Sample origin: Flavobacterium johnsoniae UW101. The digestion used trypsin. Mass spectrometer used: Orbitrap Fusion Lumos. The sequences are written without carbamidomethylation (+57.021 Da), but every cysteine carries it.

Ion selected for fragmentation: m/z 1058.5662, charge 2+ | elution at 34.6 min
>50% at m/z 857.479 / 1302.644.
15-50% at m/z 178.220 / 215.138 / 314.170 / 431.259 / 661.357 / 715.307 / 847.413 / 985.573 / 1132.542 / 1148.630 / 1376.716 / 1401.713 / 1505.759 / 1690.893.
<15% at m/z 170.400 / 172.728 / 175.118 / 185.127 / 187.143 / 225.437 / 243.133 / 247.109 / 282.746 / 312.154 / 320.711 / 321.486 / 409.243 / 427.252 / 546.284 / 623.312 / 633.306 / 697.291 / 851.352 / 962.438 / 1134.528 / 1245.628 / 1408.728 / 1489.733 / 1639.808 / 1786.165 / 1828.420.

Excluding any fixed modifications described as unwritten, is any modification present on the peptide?
No, none to report.

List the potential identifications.
EIALALENNYKPVTLGNTR [very high, 99%]

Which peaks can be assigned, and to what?
175.118 y1, 215.138 a2, 243.133 b2, 314.170 b3, 409.243 b4-H2O, 427.252 b4, 661.357 y6, 857.479 y8, 985.573 y9, 1148.630 y10, 1376.716 y12, 1505.759 y13